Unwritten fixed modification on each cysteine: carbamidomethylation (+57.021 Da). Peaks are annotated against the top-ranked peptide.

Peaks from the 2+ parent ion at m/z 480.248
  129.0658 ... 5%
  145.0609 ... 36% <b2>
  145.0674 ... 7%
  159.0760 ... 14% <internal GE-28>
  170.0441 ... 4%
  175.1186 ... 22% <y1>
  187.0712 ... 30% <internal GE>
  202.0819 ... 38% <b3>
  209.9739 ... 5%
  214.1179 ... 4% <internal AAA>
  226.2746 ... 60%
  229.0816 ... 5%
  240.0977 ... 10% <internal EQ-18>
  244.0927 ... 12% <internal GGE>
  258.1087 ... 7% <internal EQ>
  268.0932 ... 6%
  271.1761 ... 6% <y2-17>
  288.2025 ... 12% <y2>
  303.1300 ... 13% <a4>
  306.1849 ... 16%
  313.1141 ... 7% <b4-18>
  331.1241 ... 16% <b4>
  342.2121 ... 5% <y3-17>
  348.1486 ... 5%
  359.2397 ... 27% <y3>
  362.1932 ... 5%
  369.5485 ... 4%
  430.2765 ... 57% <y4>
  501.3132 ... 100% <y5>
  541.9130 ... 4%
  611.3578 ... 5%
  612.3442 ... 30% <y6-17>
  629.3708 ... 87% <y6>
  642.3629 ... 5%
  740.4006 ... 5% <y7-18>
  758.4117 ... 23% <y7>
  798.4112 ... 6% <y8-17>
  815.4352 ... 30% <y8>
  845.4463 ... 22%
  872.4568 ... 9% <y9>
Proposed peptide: SGGEQAAALR [confident, 99%]
Chemical formula: C38H66N14O15; Calculated mass: 958.4832 Da; Backbone bonds with an ion: 9 of 9; Protein: Band 7 domain-containing protein (CHLRE_19g750847v5, A0A2K3CNF3)

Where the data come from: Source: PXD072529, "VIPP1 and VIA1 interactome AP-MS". The study covers Synechocystis sp. PCC 6803 and Chlamydomonas reinhardtii. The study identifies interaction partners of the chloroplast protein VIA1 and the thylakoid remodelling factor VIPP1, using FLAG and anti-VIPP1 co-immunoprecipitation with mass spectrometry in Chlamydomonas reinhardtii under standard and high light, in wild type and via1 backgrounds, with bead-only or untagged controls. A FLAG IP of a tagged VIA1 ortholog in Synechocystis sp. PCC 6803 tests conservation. The sample: extract: co-immunoprecipitation eluate, in-gel trypsin digest. The proteins had been digested by trypsin. Peptide fragmentation: HCD.